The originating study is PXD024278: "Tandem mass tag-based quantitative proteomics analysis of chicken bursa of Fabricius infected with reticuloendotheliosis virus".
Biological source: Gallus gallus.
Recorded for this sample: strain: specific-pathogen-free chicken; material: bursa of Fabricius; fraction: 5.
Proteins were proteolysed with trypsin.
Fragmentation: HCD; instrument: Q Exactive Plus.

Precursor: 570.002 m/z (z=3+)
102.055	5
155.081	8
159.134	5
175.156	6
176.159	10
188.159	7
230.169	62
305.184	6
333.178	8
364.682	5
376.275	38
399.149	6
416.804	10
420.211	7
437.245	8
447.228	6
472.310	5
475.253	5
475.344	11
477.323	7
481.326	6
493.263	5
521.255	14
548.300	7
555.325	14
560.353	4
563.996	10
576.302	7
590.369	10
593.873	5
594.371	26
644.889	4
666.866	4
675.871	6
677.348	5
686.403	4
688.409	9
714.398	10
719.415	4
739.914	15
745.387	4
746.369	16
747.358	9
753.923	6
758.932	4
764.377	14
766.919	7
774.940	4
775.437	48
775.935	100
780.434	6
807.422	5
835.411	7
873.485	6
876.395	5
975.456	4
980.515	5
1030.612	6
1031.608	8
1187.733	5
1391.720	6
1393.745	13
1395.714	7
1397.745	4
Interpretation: (+229.16)-CSTPEEVK(+229.16)K(+229.16)
How sure: 99%
Also possible: none found
Modified residues: a TMT 6/10/11-plex tag on the N-terminus, a TMT 6/10/11-plex tag on K8 and a TMT 6/10/11-plex tag on K9; Monoisotopic mass: 1706.9845 Da; Share of listed intensity explained: 34%; Bonds covered: 7 of 8
What each peak is: 102.055 is immonium E, 230.169 is tag ion, 305.184 is a1, 333.178 is b1, 376.275 is y1, 416.804 is y3²⁺, 420.211 is b2, 481.326 is y4²⁺, 493.263 is a3, 521.255 is b3, 563.996 is prec-H2O³⁺, 594.371 is y6²⁺, 644.889 is y7²⁺, 666.866 is b8²⁺, 688.409 is y8²⁺, 747.358 is b5, 876.395 is b6, 975.456 is b7, 1187.733 is y6